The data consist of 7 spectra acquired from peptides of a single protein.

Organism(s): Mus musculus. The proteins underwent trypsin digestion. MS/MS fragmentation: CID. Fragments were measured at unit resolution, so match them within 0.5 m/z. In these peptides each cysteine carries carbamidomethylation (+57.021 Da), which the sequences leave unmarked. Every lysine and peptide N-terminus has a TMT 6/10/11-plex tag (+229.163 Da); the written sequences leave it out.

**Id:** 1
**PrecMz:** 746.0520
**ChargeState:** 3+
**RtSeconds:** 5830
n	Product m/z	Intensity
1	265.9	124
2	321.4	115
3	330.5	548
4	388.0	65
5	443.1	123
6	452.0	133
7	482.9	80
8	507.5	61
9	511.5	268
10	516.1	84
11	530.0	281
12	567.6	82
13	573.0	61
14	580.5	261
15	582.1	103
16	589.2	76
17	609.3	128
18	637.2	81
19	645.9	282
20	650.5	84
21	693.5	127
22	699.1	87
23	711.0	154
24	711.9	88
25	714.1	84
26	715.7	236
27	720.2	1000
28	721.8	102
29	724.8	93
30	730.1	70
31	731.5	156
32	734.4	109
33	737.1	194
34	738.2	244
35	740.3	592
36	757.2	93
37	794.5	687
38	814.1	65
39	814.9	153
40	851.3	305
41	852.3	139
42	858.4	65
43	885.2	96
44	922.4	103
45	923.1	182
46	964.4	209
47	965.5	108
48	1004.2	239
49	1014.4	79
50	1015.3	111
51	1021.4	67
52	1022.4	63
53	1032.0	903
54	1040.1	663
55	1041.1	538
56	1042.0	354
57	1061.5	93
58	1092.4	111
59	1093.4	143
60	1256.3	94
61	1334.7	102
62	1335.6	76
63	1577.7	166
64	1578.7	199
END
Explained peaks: 330.5 -> y5++, 516.1 -> y8++ +EQD, 573.0 -> y9++ +L, 637.2 -> y11++ +GA, 693.5 -> y12++ +I, 814.9 -> y14++ +EL, 922.4 -> y16++ +SE, 609.3 -> b3 +YSE, 738.2 -> b4 +E, 851.3 -> b5 +L, 964.4 -> b6 +I, 1021.4 -> b7 +G, 1092.4 -> b8 +A, 1334.7 -> b10 +LE, 1577.7 -> b12 +QD, 1032.0 -> b16++, 757.2 -> y6-NH3, 885.2 -> y7-NH3, 1014.4 -> y8-NH3, 720.2 -> b4-H2O, 740.3 -> p-H2O+++, 852.3 -> b5 isotope, 965.5 -> b6 isotope, 1335.6 -> b10 isotope, 1578.7 -> b12 isotope
Best hit: YSEELIGALEQDEQARR
Assignment confidence: secure, 99%

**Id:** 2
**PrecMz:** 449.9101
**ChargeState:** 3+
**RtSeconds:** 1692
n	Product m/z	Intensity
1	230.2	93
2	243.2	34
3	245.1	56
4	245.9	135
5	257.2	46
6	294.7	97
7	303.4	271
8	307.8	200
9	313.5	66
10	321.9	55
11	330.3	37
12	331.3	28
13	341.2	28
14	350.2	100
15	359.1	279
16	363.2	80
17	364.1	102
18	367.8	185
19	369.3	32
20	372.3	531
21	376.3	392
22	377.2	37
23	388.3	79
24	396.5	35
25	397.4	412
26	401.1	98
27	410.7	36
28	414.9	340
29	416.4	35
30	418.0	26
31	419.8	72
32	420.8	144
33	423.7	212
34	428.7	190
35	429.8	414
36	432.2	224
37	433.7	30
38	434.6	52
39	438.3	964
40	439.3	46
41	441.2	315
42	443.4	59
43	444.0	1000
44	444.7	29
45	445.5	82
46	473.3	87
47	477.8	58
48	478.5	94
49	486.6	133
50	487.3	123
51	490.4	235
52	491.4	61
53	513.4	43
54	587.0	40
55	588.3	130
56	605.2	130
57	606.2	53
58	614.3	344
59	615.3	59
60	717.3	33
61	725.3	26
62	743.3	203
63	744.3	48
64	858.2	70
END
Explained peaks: 376.3 -> y1 +K, 490.4 -> y2 +N, 245.9 -> y2++, 605.2 -> y3 +D, 367.8 -> y4++ +E, 432.2 -> y5++ +E, 388.3 -> b2 +TG, 614.3 -> b4 +PE, 307.8 -> b4++, 743.3 -> b5 +E, 372.3 -> b5++, 858.2 -> b6 +D, 429.8 -> b6++, 486.6 -> b7++ +N, 473.3 -> y2-NH3, 588.3 -> y3-NH3, 420.8 -> b6-H2O++, 444.0 -> p-H2O+++, 377.2 -> y1 isotope, 491.4 -> y2 isotope, 606.2 -> y3 isotope, 615.3 -> b4 isotope, 744.3 -> b5 isotope
Best hit: TGPEEDNK
Assignment confidence: secure, 99%

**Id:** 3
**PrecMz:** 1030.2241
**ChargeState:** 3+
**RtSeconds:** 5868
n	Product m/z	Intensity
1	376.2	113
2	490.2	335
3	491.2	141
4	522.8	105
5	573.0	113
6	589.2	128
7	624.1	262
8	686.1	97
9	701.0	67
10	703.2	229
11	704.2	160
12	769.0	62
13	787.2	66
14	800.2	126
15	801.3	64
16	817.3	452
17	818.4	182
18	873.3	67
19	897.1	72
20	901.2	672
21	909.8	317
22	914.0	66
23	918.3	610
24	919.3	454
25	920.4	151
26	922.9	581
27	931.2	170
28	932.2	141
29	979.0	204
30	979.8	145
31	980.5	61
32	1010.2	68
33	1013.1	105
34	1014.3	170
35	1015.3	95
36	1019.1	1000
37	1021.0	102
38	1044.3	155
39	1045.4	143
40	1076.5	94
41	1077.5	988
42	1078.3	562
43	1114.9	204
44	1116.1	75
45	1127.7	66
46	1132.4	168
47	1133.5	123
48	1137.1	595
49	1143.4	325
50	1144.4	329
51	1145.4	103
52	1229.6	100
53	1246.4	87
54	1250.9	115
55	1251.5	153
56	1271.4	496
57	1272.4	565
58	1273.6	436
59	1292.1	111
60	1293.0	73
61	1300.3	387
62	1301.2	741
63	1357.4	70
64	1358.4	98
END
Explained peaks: 376.2 -> y1 +K, 490.2 -> y2 +N, 589.2 -> y3 +V, 817.3 -> y5 +NN, 918.3 -> y6 +T, 1132.4 -> y8 +TL, 909.8 -> y14++, 624.1 -> b3 +ACY, 931.2 -> b6 +PPL, 1044.3 -> b7 +I, 522.8 -> b7++, 1143.4 -> b8 +V, 1271.4 -> b9 +Q, 873.3 -> b13++, 922.9 -> b14++ +V, 979.0 -> b15++ +L, 1137.1 -> b18++ +TLT, 1250.9 -> b20++ +NN, 1300.3 -> b21++ +V, 1357.4 -> b22++ +N, 703.2 -> y4 or b4-H2O, 800.2 -> b5-H2O or y5-NH3, 491.2 -> y2 isotope, 919.3 -> y6 isotope, 1133.5 -> y8 isotope
Best hit: ACYPPLIVQPCSEVLTLTNNVNK
Assignment confidence: secure, 99%

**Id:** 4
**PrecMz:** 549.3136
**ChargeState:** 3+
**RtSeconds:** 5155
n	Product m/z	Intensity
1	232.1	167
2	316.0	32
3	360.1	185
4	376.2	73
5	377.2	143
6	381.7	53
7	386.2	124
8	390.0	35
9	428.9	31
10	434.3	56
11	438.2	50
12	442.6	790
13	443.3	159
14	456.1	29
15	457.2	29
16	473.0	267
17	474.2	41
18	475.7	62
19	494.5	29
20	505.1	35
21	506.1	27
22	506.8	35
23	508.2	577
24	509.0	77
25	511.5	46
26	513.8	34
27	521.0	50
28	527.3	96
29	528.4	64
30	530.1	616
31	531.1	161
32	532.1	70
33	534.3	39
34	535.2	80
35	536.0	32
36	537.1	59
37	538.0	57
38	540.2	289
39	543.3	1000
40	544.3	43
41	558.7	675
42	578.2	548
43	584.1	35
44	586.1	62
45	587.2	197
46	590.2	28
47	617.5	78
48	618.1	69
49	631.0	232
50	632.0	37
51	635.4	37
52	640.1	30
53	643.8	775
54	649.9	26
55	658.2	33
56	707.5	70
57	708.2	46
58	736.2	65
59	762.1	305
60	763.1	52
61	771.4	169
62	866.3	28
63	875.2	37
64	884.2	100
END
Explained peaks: 232.1 -> y2 +GR, 360.1 -> y3 +Q, 473.0 -> y4 +L, 530.1 -> y5 +G, 631.0 -> y6 +T, 762.1 -> y7 +M, 381.7 -> y7++, 875.2 -> y8 +I, 438.2 -> y8++, 658.2 -> b5, 771.4 -> b6 +L, 386.2 -> b6++, 884.2 -> b7 +I, 442.6 -> b7++, 508.2 -> b8++ +M, 558.7 -> b9++ +T, 587.2 -> b10++ +G, 643.8 -> b11++ +L, 578.2 -> b10-H2O++, 543.3 -> p-H2O+++, 474.2 -> y4 isotope, 531.1 -> y5 isotope, 632.0 -> y6 isotope, 763.1 -> y7 isotope
Best hit: GNVASLIMTGLQGR
Assignment confidence: secure, 99%

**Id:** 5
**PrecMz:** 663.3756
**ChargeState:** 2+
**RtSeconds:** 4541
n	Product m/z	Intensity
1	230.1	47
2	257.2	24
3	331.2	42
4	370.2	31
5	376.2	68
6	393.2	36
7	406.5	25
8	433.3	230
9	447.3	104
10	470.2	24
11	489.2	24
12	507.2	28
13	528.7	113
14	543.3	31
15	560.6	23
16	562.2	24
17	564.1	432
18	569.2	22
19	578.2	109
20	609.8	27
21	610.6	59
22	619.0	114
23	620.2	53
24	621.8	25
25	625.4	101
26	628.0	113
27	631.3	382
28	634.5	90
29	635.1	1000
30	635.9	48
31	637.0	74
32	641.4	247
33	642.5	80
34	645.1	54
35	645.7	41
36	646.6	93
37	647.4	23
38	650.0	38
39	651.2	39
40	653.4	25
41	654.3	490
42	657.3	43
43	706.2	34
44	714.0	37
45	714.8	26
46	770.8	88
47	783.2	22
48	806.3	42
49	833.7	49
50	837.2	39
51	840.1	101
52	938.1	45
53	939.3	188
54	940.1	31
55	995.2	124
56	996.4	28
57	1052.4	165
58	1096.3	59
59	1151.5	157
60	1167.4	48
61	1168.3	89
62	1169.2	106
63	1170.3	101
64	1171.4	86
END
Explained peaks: 543.3 -> y5, 706.2 -> y6 +Y, 837.2 -> y7 +M, 995.2 -> y9 +GT, 331.2 -> b1 +T, 489.2 -> b3 +GT, 783.2 -> b5 +MY, 840.1 -> b6 +G, 939.3 -> b7 +V, 1052.4 -> b8 +I, 1151.5 -> b9 +V, 654.3 -> p-H2O++, 940.1 -> b7 isotope
Best hit: TGTMYGVIVR
Assignment confidence: secure, 99%

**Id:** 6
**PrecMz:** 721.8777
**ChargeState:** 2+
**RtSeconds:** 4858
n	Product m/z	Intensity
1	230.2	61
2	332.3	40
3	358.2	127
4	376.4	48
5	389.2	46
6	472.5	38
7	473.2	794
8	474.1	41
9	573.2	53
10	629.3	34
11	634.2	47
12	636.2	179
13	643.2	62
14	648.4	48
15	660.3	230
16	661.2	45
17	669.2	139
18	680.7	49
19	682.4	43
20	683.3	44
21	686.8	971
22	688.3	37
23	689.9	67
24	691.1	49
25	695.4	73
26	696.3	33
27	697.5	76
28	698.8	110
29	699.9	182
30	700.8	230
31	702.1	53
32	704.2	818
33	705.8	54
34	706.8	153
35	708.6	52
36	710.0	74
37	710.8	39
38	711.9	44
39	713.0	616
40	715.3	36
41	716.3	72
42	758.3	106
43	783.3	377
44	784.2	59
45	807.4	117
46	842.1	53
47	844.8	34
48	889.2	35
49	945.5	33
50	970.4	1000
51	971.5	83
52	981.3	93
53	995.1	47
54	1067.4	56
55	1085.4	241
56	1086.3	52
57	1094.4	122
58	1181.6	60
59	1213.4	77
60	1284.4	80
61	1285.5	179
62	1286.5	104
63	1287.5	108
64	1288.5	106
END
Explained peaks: 660.3 -> y6, 807.4 -> y7 +F, 970.4 -> y8 +Y, 1085.4 -> y9 +D, 358.2 -> b1 +Q, 473.2 -> b2 +D, 636.2 -> b3 +Y, 783.3 -> b4 +F, 981.3 -> b6 +PT, 1094.4 -> b7 +L, 1181.6 -> b8 +S, 643.2 -> y6-NH3, 1067.4 -> y9-H2O, 713.0 -> p-H2O++, 474.1 -> b2 isotope, 661.2 -> y6 isotope, 784.2 -> b4 isotope, 971.5 -> y8 isotope, 1086.3 -> y9 isotope
Best hit: QDYFPTLSSR
Assignment confidence: secure, 99%

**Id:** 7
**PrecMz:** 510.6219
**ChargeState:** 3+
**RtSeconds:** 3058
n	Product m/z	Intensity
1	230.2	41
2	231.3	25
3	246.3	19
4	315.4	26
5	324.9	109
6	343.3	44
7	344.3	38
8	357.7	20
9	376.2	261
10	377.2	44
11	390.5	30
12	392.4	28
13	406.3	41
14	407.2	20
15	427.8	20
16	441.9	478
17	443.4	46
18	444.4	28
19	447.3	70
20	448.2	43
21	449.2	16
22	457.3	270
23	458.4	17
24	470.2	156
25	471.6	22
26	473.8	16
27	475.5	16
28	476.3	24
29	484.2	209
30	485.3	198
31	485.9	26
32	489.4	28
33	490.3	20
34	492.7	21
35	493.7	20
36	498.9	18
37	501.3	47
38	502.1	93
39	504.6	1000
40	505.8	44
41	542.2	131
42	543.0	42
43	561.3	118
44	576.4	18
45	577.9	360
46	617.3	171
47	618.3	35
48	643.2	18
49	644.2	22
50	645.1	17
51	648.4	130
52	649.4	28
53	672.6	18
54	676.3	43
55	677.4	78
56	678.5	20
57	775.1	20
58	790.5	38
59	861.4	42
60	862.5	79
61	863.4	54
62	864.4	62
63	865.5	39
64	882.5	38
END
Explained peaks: 376.2 -> y1 +K, 447.3 -> y2 +A, 561.3 -> y4 +GG, 648.4 -> y5 +S, 324.9 -> y5++, 617.3 -> b3 +NLC, 406.3 -> b5++ +PP, 882.5 -> b6 +A, 441.9 -> b6++, 542.2 -> b9++ +SGG, 577.9 -> b10++ +A, 864.4 -> b6-H2O, 457.3 -> b2 or y8++, 504.6 -> p-H2O+++, 377.2 -> y1 isotope, 618.3 -> b3 isotope, 649.4 -> y5 isotope, 865.5 -> b6-H2O isotope
Best hit: NLCPPASGGAK
Assignment confidence: secure, 99%

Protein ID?
Plexin-A2 (Plxna2, P70207).